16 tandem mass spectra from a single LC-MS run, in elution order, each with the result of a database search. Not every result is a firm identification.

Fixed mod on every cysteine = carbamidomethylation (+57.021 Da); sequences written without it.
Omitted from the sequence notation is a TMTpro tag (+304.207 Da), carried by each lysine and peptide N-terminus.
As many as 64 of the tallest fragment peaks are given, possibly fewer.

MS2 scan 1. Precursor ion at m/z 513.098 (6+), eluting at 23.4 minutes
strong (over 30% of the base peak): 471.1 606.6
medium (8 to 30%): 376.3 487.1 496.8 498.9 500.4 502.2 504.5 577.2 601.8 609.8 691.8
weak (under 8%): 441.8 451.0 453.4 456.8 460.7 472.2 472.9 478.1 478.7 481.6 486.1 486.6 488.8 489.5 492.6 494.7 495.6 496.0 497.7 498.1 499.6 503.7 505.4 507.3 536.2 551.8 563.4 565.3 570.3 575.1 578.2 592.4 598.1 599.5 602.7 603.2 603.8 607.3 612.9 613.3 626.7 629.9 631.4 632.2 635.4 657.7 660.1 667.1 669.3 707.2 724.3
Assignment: unassigned

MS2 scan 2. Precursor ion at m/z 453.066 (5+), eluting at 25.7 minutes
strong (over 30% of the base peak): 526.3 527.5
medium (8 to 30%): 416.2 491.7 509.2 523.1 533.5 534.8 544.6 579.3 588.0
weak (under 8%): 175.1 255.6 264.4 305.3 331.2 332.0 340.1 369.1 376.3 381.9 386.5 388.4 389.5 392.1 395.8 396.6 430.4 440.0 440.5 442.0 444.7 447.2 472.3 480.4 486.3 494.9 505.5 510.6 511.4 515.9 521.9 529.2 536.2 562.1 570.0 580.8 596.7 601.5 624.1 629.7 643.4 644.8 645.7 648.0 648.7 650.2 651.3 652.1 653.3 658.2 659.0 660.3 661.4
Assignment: AEREPEASQKPVRR (0.99)
Fragment ions: 527.5 = y4, 491.7 = y10(3+), 534.8 = y11(3+), 416.2 = y8(3+), 509.2 = b6(2+), 544.6 = b7(2+) or y6(2+), 588.0 = b8(2+) or y7(2+), 505.5 = b2, 652.1 = b9(2+), 376.3 = b1

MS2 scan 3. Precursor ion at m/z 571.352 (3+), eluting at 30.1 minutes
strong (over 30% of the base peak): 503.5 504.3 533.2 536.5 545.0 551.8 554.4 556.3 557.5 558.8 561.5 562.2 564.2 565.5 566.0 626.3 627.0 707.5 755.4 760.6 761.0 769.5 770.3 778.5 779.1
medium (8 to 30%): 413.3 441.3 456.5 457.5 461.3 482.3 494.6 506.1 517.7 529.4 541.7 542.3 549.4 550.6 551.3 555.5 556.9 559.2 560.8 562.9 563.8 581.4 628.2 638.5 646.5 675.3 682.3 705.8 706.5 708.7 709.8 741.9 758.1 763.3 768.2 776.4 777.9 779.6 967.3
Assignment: no reliable match

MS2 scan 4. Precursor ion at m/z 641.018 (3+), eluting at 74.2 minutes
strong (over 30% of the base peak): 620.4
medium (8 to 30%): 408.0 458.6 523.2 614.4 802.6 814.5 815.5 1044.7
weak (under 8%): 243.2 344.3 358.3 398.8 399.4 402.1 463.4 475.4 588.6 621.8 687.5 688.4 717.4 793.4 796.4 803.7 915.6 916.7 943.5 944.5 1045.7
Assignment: no confident match

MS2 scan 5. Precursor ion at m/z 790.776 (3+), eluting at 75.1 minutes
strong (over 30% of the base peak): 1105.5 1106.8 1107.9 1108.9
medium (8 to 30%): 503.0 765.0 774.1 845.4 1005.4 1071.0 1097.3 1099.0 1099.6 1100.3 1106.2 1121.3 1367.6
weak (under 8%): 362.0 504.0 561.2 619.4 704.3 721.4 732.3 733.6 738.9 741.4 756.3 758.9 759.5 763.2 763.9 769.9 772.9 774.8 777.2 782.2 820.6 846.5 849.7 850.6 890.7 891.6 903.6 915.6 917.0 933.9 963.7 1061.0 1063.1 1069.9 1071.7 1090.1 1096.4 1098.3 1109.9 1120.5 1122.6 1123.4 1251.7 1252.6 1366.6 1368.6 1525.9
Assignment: none found

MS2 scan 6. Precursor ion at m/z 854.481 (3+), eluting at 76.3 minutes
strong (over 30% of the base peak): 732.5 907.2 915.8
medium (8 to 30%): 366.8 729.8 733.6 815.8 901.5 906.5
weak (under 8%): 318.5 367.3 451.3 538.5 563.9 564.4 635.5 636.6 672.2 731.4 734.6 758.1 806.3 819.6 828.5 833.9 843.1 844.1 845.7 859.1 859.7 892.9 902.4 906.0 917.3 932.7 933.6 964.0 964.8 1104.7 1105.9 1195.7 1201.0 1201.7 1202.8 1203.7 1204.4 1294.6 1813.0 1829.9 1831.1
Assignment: FKLESEDGDSIPPSK (0.99)
Fragment ions: 915.8 = b11(2+), 732.5 = y4, 906.5 = b11-18(2+), 815.8 = b9(2+), 733.6 = y4 isotope, 729.8 = b7(2+), 366.8 = y4(2+), 1201.7 = y9-18, 932.7 = y6, 1202.8 = y9-18 isotope, 672.2 = b6(2+), 635.5 = y3, 563.9 = b4(2+), 1829.9 = b11, 964.0 = b12(2+), 1104.7 = y8, 859.1 = b10(2+), 1195.7 = b5-18, 451.3 = y1, 845.7 = y5, 1813.0 = b11-17, 538.5 = y2, 758.1 = b8(2+), 933.6 = y6 isotope, 636.6 = y3 isotope

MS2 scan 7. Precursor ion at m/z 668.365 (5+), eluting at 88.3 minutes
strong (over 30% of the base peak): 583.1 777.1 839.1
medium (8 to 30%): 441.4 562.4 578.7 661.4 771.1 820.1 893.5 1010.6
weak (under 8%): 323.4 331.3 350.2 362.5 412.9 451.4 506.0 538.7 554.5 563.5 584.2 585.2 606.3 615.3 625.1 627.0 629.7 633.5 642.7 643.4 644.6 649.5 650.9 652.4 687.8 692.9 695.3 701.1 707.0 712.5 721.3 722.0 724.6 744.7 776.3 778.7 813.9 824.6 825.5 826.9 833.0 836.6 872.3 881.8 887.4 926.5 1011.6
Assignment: unassigned

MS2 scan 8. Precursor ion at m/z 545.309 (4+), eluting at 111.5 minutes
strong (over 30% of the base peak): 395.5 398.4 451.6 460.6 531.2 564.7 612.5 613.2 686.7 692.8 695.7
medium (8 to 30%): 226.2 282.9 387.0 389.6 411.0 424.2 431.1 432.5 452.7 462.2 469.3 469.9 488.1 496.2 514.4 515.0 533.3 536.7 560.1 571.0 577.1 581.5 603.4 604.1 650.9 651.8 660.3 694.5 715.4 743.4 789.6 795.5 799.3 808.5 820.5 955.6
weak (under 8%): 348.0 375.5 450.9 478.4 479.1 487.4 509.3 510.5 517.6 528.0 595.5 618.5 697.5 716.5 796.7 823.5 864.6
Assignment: FELTCYSLAPQIK (0.99)
Fragment ions: 395.5 = y4(2+), 695.7 = b9(2+), 451.6 = y1, 692.8 = y9(2+) or y3, 531.2 = y7(2+), 564.7 = y2, 686.7 = b9-18(2+), 612.5 = y8(2+), 694.5 = b3, 431.1 = y5(2+), 660.3 = b8(2+), 795.5 = b4, 282.9 = y2(2+), 452.7 = y1 isotope, 581.5 = b2, 743.4 = y10(2+), 560.1 = b6(2+), 789.6 = y4, 955.6 = b5, 796.7 = b4 isotope

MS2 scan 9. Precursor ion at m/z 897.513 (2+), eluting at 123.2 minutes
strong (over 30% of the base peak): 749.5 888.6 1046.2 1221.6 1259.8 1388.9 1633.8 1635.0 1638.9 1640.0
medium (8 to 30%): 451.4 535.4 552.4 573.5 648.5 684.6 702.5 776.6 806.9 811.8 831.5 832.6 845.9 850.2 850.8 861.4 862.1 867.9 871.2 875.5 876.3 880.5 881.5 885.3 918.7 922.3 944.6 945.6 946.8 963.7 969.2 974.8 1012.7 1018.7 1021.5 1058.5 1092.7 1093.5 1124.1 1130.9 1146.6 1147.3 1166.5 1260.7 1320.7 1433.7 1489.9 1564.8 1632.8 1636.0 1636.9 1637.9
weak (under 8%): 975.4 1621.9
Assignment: TELTTLEEVLSVR (0.99)
Fragment ions: 1259.8 = y11, 888.6 = precursor-18(2+), 1388.9 = y12, 749.5 = b4, 1221.6 = b8, 1146.6 = y10, 831.5 = y7, 702.5 = y6, 648.5 = b3, 535.4 = b2, 944.6 = y8, 573.5 = y5, 1092.7 = b7, 963.7 = b6, 1320.7 = b9, 945.6 = y8 isotope, 1260.7 = y11 isotope, 1433.7 = b10

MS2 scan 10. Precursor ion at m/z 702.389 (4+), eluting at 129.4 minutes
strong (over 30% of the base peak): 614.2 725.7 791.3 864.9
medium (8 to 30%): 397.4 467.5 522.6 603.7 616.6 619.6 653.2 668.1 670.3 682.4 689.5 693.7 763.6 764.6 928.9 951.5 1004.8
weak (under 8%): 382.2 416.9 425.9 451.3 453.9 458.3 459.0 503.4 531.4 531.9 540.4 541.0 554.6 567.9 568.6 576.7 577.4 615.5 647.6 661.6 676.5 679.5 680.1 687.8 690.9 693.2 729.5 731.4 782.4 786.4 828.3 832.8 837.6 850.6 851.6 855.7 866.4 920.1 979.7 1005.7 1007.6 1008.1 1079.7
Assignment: VVLFSTQFMDEADILADRK (0.90); VIVFSTQFMDEADILADRK (0.10)
Different peptides fit this precursor.
Fragment ions (best match): 864.9 = y12(2+), 791.3 = y11(2+), 614.2 = b8(2+), 725.7 = y10(2+), 928.9 = y13(2+), 616.6 = b3, 763.6 = b4, 668.1 = y9(2+), 682.4 = y15(3+), 397.4 = y4(2+), 603.7 = y8(2+), 653.2 = y14(3+), 619.6 = y13(3+), 764.6 = b4 isotope, 850.6 = b5, 1079.7 = b7, 503.4 = b2, 851.6 = b5 isotope, 451.3 = y1

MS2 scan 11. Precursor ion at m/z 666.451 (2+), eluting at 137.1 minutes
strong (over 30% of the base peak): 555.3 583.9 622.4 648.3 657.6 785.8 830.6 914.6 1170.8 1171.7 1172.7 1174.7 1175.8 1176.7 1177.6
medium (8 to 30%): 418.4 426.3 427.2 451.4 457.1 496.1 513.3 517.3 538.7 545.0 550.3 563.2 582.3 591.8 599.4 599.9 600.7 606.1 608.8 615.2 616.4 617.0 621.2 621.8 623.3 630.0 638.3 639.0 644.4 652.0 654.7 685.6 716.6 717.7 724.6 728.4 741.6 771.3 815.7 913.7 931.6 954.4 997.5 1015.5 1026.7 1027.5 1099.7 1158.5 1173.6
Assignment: LVSLITLLR (0.75)
Fragment ions: 657.6 = precursor-18(2+), 914.6 = y8, 830.6 = b5, 931.6 = b6, 717.7 = b4, 418.4 = b1, 1026.7 = b7-18, 913.7 = b6-18, 517.3 = b2

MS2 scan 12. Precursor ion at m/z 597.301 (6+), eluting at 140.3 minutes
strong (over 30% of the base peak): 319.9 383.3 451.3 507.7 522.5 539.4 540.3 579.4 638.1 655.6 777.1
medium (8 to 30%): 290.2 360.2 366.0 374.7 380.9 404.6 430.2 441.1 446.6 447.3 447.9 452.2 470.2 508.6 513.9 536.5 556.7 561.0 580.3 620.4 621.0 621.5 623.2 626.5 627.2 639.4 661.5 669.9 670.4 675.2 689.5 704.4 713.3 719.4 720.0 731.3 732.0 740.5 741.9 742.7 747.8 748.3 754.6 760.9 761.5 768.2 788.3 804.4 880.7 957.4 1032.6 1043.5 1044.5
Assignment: SFVQNYPVVSIEDPFDQDDWGAWQK (0.99)
Fragment ions: 451.3 = y1, 777.1 = y10(2+), 383.3 = y3(2+), 579.4 = y2, 539.4 = b2, 655.6 = y8(2+), 319.9 = b3(2+), 1043.5 = b6, 452.2 = y1 isotope, 580.3 = y2 isotope, 1044.5 = b6 isotope, 620.4 = b3-18 or b8(2+), 880.7 = b5

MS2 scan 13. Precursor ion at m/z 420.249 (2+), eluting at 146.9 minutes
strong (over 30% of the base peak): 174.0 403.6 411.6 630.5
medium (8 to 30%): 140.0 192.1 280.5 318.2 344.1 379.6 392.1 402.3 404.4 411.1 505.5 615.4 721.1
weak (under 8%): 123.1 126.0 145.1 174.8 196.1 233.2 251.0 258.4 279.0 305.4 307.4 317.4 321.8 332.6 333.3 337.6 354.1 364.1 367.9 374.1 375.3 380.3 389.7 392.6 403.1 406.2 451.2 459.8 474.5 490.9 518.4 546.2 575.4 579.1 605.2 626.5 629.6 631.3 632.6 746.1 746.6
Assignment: unknown

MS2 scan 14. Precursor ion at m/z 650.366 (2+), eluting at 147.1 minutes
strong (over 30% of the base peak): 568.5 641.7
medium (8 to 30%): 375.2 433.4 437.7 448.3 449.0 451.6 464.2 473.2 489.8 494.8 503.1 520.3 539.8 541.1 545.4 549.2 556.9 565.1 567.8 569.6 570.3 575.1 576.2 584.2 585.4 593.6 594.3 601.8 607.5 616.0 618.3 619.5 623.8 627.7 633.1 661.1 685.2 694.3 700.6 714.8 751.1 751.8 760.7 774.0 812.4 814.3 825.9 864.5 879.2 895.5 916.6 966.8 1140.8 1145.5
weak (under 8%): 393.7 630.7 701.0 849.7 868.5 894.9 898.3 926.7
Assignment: no reliable match

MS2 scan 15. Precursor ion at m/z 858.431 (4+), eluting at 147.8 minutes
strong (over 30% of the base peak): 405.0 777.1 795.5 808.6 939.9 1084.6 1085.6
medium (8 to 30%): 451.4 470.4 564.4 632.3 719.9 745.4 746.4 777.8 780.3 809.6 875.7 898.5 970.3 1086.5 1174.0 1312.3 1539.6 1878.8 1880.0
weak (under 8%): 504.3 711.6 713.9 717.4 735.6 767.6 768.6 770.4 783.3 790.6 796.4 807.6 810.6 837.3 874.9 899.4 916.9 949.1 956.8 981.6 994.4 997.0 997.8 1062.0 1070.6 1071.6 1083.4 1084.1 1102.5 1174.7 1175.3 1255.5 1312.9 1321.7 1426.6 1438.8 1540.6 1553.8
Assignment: AMIDYWPQEDPDIPCMDAGLPFLK (0.90)
Fragment ions: 1084.6 = b6, 808.6 = y4, 939.9 = b13(2+) or y14(2+), 405.0 = y4(2+), 1085.6 = b6 isotope, 777.1 = y11(2+), 809.6 = y4 isotope, 451.4 = y1, 898.5 = b5, 1312.3 = b20(2+), 564.4 = y2, 1878.8 = b13, 1174.0 = y18(2+), 1880.0 = b13 isotope, 735.6 = b4, 997.0 = y15(2+), 899.4 = b5 isotope, 1553.8 = b10, 790.6 = y4-18, 711.6 = y3, 717.4 = b4-18

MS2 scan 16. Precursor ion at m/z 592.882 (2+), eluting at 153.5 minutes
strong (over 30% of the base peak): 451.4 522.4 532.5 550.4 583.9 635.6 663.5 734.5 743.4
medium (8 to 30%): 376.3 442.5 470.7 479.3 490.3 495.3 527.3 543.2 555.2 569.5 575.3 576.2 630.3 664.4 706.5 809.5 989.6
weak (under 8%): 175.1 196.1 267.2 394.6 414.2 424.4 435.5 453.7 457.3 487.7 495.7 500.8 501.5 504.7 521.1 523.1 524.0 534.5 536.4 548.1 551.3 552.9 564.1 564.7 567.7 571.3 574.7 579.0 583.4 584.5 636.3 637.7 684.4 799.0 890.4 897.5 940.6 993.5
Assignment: no confident match

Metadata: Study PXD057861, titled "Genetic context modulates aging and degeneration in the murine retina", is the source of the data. Species: Mus musculus. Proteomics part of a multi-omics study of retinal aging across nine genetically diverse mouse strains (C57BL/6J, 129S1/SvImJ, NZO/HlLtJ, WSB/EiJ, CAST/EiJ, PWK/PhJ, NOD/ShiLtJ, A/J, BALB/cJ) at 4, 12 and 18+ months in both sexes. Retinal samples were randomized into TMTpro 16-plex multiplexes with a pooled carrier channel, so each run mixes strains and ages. The protease here was trypsin. MS/MS on Orbitrap Eclipse, fragmentation by CID. Fragments were measured at unit resolution, so match them within 0.5 m/z.